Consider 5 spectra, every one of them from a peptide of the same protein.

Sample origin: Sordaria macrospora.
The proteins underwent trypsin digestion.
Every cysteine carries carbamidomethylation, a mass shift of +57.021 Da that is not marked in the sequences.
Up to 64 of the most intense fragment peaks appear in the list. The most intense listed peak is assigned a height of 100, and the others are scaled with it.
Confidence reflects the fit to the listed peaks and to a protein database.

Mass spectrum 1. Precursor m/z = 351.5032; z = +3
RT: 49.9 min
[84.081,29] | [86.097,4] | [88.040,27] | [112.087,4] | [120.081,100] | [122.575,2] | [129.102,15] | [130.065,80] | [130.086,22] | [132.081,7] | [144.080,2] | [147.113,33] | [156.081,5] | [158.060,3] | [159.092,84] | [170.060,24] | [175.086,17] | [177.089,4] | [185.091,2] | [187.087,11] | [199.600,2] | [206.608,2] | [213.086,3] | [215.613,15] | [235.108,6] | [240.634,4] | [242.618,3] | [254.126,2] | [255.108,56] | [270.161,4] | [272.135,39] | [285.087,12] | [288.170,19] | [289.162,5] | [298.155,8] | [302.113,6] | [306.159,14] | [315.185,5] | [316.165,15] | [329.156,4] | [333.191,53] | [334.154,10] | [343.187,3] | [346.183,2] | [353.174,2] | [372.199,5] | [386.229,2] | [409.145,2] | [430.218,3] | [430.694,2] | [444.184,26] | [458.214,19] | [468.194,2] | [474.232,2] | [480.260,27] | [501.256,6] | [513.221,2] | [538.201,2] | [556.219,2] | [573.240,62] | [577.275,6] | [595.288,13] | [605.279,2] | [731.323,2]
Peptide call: DRWDFWK - 0.99
Labelled peaks: 84.081 (imm K-NH3) | 88.040 (a1+) | 112.087 (imm R-NH3) | 120.081 (imm F) | 129.102 (y1-H2O+) | 130.086 (y1-NH3+) | 147.113 (y1+) | 159.092 (imm W) | 240.634 (y3++) | 254.126 (b2-H2O+) | 255.108 (b2-NH3+) | 272.135 (b2+) | 302.113 (int. WD) | 306.159 (int. FW-CO) | 316.165 (y2-NH3+) | 333.191 (y2+) | 334.154 (int. FW) | 343.187 (int. RW) | 430.218 (a3+) | 458.214 (b3+) | 480.260 (y3+) | 556.219 (b4-NH3+) | 573.240 (b4+) | 577.275 (y4-H2O+) | 595.288 (y4+) | 605.279 (int. RWDF)

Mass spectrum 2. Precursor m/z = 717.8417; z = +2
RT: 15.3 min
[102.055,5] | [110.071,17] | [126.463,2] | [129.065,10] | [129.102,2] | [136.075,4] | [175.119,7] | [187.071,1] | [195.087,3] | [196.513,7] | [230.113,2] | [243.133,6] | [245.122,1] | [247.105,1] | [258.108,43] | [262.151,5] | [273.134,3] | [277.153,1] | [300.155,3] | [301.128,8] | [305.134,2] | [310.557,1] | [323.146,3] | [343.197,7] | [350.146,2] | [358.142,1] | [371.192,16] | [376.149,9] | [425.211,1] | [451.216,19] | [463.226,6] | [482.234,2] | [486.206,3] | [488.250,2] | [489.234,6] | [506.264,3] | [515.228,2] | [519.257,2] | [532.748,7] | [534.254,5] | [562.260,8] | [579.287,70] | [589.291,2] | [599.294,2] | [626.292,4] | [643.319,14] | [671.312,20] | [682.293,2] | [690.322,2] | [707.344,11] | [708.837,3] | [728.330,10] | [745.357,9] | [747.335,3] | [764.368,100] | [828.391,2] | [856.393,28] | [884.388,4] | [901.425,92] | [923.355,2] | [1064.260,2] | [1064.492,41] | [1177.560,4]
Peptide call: AGELYHGQPGYSR - 0.99
Labelled peaks: 102.055 (imm E) | 110.071 (imm H) | 129.065 (b2+) | 136.075 (imm Y) | 175.119 (y1+) | 187.071 (int. GE) | 195.087 (int. HG) | 230.113 (a3+) | 243.133 (int. EL) | 245.122 (y2-NH3+) | 258.108 (b3+) | 262.151 (y2+) | 273.134 (int. YH-CO) | 277.153 (int. LY) | 300.155 (int. GEL) | 301.128 (int. YH) | 323.146 (int. HGQ) | 343.197 (a4+) | 371.192 (b4+) | 425.211 (y3+) | 451.216 (y8++) | 482.234 (y4+) | 486.206 (int. YHGQ) | 532.748 (y9++) | 534.254 (b5+) | 562.260 (y5-NH3+) | 579.287 (y5+) | 589.291 (y10++) | 643.319 (a6+) | 671.312 (b6+) | 690.322 (y6-NH3+) | 707.344 (y6+) | 708.837 (precursor-H2O++) | 728.330 (b7+) | 747.335 (y7-NH3+) | 764.368 (y7+) | 856.393 (b8+) | 901.425 (y8+) | 1064.492 (y9+)

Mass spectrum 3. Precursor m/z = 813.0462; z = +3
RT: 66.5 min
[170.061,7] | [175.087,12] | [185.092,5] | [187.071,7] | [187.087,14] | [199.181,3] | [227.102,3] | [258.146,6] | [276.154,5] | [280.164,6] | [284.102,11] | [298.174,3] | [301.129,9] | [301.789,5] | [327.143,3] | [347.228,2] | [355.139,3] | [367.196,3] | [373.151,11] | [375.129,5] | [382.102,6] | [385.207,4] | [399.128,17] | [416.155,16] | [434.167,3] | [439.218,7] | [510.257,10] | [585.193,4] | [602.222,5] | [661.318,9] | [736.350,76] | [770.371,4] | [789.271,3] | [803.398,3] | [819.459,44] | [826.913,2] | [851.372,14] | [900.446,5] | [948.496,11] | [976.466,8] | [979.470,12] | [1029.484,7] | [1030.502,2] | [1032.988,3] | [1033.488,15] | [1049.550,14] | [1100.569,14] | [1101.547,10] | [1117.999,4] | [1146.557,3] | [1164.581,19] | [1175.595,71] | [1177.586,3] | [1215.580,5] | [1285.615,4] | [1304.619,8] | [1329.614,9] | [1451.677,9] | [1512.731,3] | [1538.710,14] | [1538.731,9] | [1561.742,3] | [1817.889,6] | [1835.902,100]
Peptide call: DAWNDPSLSFEPVKDPEAYEK - 0.99
Labelled peaks: 185.092 (int. PS) | 187.071 (b2+) | 227.102 (int. EP) | 258.146 (y2-H2O+) | 276.154 (y2+) | 280.164 (int. PSL-H2O) | 298.174 (int. PSL) | 301.129 (int. WN) | 355.139 (b3-H2O+) | 373.151 (b3+) | 385.207 (int. PSLS) | 416.155 (int. WND) | 439.218 (y3+) | 510.257 (y4+) | 585.193 (b5-NH3+) | 602.222 (b5+) | 661.318 (int. PSLSFE) | 736.350 (y6+) | 851.372 (y7+) | 979.470 (y8+) | 1032.988 (y18++) | 1175.595 (y10+) | 1538.731 (y13+) | 1817.889 (y16-H2O+) | 1835.902 (y16+)

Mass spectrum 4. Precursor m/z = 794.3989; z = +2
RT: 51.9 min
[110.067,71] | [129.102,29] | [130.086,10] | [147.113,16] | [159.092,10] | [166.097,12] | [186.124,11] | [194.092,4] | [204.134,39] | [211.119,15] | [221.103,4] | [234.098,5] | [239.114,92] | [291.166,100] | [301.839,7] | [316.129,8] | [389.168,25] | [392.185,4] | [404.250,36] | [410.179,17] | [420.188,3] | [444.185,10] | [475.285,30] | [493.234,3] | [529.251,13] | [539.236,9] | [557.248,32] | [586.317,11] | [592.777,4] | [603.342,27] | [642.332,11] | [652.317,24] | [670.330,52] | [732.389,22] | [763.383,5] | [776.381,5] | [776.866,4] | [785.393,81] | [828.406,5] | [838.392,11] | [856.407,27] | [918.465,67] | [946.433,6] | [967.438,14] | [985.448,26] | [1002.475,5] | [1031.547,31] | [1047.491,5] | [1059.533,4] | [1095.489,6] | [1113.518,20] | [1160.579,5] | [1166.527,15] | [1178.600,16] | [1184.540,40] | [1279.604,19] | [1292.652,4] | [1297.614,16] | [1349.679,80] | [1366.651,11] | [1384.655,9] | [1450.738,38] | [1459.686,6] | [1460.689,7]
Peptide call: HTGNFIWEQALSGK - 0.99
Labelled peaks: 129.102 (y1-H2O+) | 130.086 (y1-NH3+) | 147.113 (y1+) | 159.092 (imm W) | 186.124 (y2-H2O+) | 204.134 (y2+) | 211.119 (a2+) | 221.103 (b2-H2O+) | 239.114 (b2+) | 291.166 (y3+) | 316.129 (int. WE) | 404.250 (y4+) | 410.179 (b4+) | 420.188 (b7-NH3++) | 444.185 (int. WEQ) | 475.285 (y5+) | 493.234 (b8++) | 529.251 (a5+) | 539.236 (b5-H2O+) | 557.248 (b5+) | 586.317 (y6-NH3+) | 592.777 (b10++) | 603.342 (y6+) | 642.332 (a6+) | 652.317 (b6-H2O+) | 670.330 (b6+) | 732.389 (y7+) | 785.393 (precursor-H2O++) | 838.392 (b7-H2O+) | 856.407 (b7+) | 918.465 (y8+) | 967.438 (b8-H2O+) | 985.448 (b8+) | 1031.547 (y9+) | 1095.489 (b9-H2O+) | 1113.518 (b9+) | 1166.527 (b10-H2O+) | 1178.600 (y10+) | 1184.540 (b10+) | 1279.604 (b11-H2O+) | 1292.652 (y11+) | 1297.614 (b11+) | 1349.679 (y12+) | 1366.651 (b12-H2O+) | 1384.655 (b12+) | 1450.738 (y13+)

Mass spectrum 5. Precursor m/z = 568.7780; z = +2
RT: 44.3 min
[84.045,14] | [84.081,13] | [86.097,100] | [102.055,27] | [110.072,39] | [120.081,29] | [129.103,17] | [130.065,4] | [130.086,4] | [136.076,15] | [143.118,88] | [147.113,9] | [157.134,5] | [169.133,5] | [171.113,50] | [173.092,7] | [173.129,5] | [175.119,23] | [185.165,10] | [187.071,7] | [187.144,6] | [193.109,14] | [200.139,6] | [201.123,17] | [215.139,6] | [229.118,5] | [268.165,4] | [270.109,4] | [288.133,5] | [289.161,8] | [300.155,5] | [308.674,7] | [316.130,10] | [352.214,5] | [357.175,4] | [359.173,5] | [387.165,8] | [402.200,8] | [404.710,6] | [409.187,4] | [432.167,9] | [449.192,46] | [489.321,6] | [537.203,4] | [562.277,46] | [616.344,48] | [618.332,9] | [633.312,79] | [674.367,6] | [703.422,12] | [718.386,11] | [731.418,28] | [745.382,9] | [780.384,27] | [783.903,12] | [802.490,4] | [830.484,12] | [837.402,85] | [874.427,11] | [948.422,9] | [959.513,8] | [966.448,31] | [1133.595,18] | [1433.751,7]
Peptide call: GLEGFAICNR - 0.99
Labelled peaks: 84.045 (imm E-H2O) | 86.097 (imm L/I) | 102.055 (imm E) | 120.081 (imm F) | 143.118 (a2+) | 171.113 (b2+) | 175.119 (y1+) | 187.071 (int. EG) | 289.161 (y2+) | 300.155 (b3+) | 357.175 (b4+) | 432.167 (y3-NH3+) | 449.192 (y3+) | 562.277 (y4+) | 633.312 (y5+) | 780.384 (y6+) | 837.402 (y7+) | 966.448 (y8+)

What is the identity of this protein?
Uncharacterized protein (SMACR_04104, A0A8S8ZM14).

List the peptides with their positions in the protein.
GLEGFAICNR (248-257), DAWNDPSLSFEPVKDPEAYEK (258-278), HTGNFIWEQALSGK (334-347), AGELYHGQPGYSR (361-373), DRWDFWK (374-380).

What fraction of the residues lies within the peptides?
Coverage by residue: 65 of 412 (16%).